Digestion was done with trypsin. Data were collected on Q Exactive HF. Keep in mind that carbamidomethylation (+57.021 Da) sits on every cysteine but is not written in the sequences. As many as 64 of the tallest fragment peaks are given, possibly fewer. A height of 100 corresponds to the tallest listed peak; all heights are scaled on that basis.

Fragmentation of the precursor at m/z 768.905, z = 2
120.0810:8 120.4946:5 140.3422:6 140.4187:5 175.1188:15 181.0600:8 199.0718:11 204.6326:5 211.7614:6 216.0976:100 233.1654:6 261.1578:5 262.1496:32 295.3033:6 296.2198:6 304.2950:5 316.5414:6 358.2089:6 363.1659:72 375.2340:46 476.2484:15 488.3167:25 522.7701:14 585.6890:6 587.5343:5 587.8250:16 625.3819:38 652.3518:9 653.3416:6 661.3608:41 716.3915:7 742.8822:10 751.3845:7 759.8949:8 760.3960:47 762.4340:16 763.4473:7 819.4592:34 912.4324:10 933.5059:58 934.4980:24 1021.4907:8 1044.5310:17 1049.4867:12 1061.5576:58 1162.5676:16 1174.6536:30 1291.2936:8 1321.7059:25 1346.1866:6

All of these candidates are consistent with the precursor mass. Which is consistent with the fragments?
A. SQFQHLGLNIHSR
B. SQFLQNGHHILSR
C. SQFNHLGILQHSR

B, SQFLQNGHHILSR. In terms of matched b and y ions, the counts are 8 for A, 19 for B and 8 for C.

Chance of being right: 0.99
Ions assigned:
mz,ion
216.0976,b2+
363.1659,b3+
933.5059,y8+
1061.5576,y9+
760.3960,prec-NH3++
375.2340,y3+
661.3608,y11++
625.3819,y5+
819.4592,y7+
262.1496,y2+
1174.6536,y10+
1321.7059,y11+
488.3167,y4+
1044.5310,y9-NH3+
587.8250,y10++
762.4340,y6+
1162.5676,b10+
175.1188,y1+
476.2484,b4+
522.7701,y9-NH3++
1049.4867,b9+
199.0718,b2-NH3+
912.4324,b8+
652.3518,y11-H2O++
1021.4907,a9+
120.0810,imm(F)
759.8949,prec-H2O++
716.3915,y12-H2O++
233.1654,int FL-CO
358.2089,y3-NH3+
261.1578,int FL